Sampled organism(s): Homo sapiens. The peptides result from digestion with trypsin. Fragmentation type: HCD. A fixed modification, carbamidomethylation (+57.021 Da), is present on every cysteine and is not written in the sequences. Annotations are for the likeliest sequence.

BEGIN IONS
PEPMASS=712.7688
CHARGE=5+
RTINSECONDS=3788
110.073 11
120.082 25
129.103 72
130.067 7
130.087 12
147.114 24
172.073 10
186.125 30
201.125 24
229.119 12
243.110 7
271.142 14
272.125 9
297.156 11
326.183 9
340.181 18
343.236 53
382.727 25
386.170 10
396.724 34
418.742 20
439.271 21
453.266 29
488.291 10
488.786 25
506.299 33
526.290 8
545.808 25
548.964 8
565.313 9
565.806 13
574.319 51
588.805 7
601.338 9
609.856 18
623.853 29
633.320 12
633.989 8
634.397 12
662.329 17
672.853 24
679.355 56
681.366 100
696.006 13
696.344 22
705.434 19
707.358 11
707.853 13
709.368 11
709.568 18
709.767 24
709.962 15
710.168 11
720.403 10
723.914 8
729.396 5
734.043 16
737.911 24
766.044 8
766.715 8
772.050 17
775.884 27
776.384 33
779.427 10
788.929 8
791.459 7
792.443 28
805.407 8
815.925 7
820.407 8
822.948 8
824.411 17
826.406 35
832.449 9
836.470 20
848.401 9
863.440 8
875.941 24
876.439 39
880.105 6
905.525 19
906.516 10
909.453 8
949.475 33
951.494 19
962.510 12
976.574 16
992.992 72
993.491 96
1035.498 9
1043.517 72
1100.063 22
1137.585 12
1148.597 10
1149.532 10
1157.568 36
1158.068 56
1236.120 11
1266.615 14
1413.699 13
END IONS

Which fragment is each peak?
681.366 [b13++], 993.491 [y16++ isotope], 1043.517 [y17++], 129.103 [y1-H2O], 992.992 [y16++], 1158.068 [y19++ isotope], 679.355 [b6], 343.236 [y3], 574.319 [b11++], 876.439 [y14++ isotope], 1157.568 [y19++], 826.406 [y13++], 396.724 [b7++], 776.384 [y12++ isotope], 506.299 [y4], 949.475 [y15++], 186.125 [b2], 453.266 [b8++], 623.853 [b12++], 792.443 [b7], 775.884 [y12++], 120.082 [imm F], 545.808 [b10++], 488.786 [b9++], 875.941 [y14++], 147.114 [y1], 672.853 [b13-NH3++], 737.911 [b14++], 709.767 [parent-NH3^5 2nd isotope], 201.125 [internal VT], 696.344 [y17+++ isotope], 1100.063 [y18++], 836.470 [y7], 418.742 [y7++], 905.525 [b8], 705.434 [y6], 340.181 [b6++], 709.568 [parent-NH3^5 isotope], 772.050 [y19+++], 662.329 [y16+++], 709.962 [parent-NH3^5 3rd isotope], 271.142 [internal NGV], 696.006 [y17+++], 565.806 [b11-NH3++], 1413.699 [y11], 130.087 [y1-NH3], 634.397 [y5], 229.119 [internal DL], 1137.585 [y9], 633.320 [y15+++], 110.073 [imm H], 707.358 [y11++], 709.368 [parent-NH3^5], 779.427 [b15-H2O++], 172.073 [internal NG], 386.170 [internal NGVD], 488.291 [y4-H2O], 272.125 [internal GVD], 565.313 [b11-H2O++], 822.948 [b16-H2O++], 243.110 [internal ANG], 729.396 [b14-NH3++]

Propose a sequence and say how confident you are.
GKVQEHLLANGVDLTSFVTHFEWDMAKYPVK
Estimated confidence: confident
Also possible: none in contention

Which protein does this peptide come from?
V-type proton ATPase subunit C 2 (ATP6V1C2, Q8NEY4), residues 84 to 114.

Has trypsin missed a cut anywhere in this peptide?
No cut occurred after K2 and K27, so the count is 2.

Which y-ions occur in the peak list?
y1, y3, y4, y5, y6, y7, y9, y11, y12, y13, y14, y15, y16, y17, y18 and y19.

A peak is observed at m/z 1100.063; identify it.
m/z 1100.063 = y18++; the last 18 residues (LTSFVTHFEWDMAKYPVK), charge 2+.